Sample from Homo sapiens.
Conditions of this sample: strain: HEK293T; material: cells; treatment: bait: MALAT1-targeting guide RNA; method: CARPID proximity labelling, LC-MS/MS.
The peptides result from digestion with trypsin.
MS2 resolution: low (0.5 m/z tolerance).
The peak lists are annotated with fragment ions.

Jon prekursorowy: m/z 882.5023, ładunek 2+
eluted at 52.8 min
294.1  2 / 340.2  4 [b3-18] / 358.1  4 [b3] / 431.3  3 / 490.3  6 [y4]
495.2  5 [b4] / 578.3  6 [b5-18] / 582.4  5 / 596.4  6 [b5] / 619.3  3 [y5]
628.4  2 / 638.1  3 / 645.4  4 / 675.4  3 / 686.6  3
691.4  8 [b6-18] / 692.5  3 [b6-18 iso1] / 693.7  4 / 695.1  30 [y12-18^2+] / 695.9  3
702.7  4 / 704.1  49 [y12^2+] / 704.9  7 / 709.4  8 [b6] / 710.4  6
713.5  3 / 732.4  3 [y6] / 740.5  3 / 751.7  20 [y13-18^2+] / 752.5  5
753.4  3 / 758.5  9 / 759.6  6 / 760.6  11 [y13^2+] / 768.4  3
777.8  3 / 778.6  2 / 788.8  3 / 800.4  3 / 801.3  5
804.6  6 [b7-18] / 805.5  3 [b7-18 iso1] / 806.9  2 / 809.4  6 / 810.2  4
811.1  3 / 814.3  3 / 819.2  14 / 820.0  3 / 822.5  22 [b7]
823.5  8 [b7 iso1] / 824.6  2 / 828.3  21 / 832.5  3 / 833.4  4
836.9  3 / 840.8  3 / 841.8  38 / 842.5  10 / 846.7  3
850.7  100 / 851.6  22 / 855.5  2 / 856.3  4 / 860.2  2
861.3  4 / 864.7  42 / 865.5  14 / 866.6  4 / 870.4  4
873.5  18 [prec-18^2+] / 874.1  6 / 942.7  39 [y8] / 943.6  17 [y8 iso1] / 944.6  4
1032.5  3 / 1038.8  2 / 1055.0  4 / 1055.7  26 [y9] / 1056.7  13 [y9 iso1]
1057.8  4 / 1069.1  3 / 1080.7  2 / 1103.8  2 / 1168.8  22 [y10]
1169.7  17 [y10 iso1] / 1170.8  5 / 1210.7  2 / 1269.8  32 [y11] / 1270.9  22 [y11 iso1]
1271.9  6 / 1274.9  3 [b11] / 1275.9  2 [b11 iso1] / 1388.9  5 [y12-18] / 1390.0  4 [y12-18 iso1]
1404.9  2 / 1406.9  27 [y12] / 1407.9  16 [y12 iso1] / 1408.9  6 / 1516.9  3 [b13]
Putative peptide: M[Oxidation]PLHTIIPLLQ[Deamidated]ELTK - 0.98
Modified residues: oxidation on M1 and deamidation on Q11 | Calculated monoisotopic mass: 1762.9903 Da | Precursor error: -0.1 ppm | Bond coverage: 10 of 14 | Neutral mass: 1762.990 Da